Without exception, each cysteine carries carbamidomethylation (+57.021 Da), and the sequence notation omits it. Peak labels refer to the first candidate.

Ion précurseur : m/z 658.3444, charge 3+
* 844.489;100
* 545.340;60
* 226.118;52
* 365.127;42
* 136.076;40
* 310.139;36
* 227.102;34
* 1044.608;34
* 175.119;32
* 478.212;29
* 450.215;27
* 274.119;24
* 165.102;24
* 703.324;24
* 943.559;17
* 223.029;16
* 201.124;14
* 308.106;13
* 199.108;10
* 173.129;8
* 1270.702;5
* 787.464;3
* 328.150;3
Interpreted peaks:
| m/z | ion |
|---|---|
| 175.119 | y1 +R |
| 545.340 | y5 |
| 787.464 | y7 +Q(+0.98)L |
| 844.489 | y8 +G |
| 943.559 | y9 +V |
| 1044.608 | y10 +T |
| 1270.702 | y12 +PE |
| 308.106 | b2 +FC |
| 365.127 | b3 +G |
| 478.212 | b4 +L |
| 703.324 | b6 +PQ |
| 450.215 | a4 |
| 173.129 | internal TV-CO |
| 199.108 | internal PE-CO |
| 201.124 | internal TV |
| 226.118 | internal PQ |
| 227.102 | internal PE |
| 310.139 | internal PET-H2O |
| 328.150 | internal PET |
Sequence: FCGLPQPETVGQ(+0.98)LGTVLR
Assignment confidence: 95%
Calculated monoisotopic mass: 1972.0088 Da; Explained intensity: 84%; Neutral mass: 1972.011 Da; Order not shown by the fragments: F1-C2, P5-Q6, P7-E8, Q12-L13, G14-L17

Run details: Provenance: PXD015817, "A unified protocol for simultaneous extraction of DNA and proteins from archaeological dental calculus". Origin (species): Homo sapiens. Sample conditions: material: archaeological dental calculus. Protease for the digest: trypsin. Acquisition instrument: Q Exactive.